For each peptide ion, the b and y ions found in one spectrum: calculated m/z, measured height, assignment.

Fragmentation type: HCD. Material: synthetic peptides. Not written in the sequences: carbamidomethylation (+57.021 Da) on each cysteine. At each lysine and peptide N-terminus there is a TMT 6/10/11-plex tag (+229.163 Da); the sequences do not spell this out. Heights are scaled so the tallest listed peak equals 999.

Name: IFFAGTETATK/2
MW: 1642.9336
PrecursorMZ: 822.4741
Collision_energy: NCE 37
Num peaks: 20
343.2543 999 b1
376.2757 460 y1
477.3234 400 y2
490.3227 809 b2
548.3605 290 y3
637.3911 569 b3
649.4082 350 y4
708.4282 310 b4
765.4497 160 b5
778.4508 160 y5
866.4974 130 b6
879.4985 130 y6
936.5200 380 y7
995.5400 190 b7
1007.5571 310 y8
1096.5876 130 b8
1154.6255 220 y9
1167.6248 80 b9
1268.6724 40 b10
1301.6938 300 y10

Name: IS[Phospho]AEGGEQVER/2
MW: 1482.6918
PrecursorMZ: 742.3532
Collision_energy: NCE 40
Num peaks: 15
175.1190 999 y1
304.1616 80 y2
343.2543 310 b1
403.2299 70 y3
510.2526 10 b2
531.2885 190 y4
660.3311 20 y5
710.3323 30 b4
717.3526 40 y6
774.3741 310 y7
824.3752 30 b6
903.4166 60 y8
953.4178 20 b7
974.4537 150 y9
1081.4764 20 b8

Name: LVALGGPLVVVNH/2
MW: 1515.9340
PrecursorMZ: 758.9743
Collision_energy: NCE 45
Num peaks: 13
156.0768 899 y1
270.1197 250 y2
343.2543 589 b1
369.1881 50 y3
442.3227 539 b2
468.2565 20 y4
513.3598 709 b3
626.4438 230 b4
683.4653 210 b5
740.4868 999 b6
837.5396 30 b7
950.6236 160 b8
1049.6920 30 b9

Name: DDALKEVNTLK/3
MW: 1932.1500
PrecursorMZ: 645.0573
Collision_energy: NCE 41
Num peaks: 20
345.1971 420 b1
376.2757 719 y1
460.2241 999 b2
489.3598 330 y2
501.3052 290 b5(2+)
531.2612 450 b3
565.8265 599 b6(2+)
590.4075 270 y3
615.3607 200 b7(2+)
644.3453 400 b4
672.3822 400 b8(2+)
701.9553 40 y8(2+)
704.4504 470 y4
722.9060 170 b9(2+)
737.4739 210 y9(2+)
794.9874 130 y10(2+)
803.5188 310 y5
932.5614 250 y6
1001.6031 80 b5
1130.6458 60 b6

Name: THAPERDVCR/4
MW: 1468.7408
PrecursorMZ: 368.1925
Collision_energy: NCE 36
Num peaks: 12
175.1190 529 y1
234.6420 430 b2(2+)
311.1520 50 y7(3+)
331.2179 779 b1
335.1496 160 y2
353.1767 240 y5(2+)
417.6980 320 y6(2+)
434.2180 370 y3
466.2244 999 y7(2+)
468.2768 559 b2
501.7429 280 y8(2+)
549.2449 290 y4

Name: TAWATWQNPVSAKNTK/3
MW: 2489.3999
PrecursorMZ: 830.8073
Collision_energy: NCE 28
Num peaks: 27
331.2179 285 b1
376.2757 285 y1
402.2550 428 b2
474.8158 143 y4(2+)
477.3234 143 y2
510.3343 143 y5(2+)
553.8503 357 y6(2+)
588.3343 357 b3
591.3663 214 y3
651.9109 999 y8(2+)
659.3714 285 b4
708.9324 428 y9(2+)
760.4191 428 b5
772.9617 214 y10(2+)
866.0013 143 y11(2+)
916.5251 214 y12(2+)
946.4984 71 b6
948.6243 71 y4
950.5277 143 b13(2+)
952.0437 214 y13(2+)
1019.6614 71 y5
1045.0834 143 y14(2+)
1074.5570 143 b7
1080.6019 71 y15(2+)
1106.6934 214 y6
1188.6000 214 b8
1302.8146 143 y8

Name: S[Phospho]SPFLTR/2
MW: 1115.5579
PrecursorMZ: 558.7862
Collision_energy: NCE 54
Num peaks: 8
175.1190 999 y1
276.1666 100 y2
389.2507 80 y3
397.1686 60 b1
484.2006 40 b2
536.3191 90 y4
633.3719 110 y5
720.4039 30 y6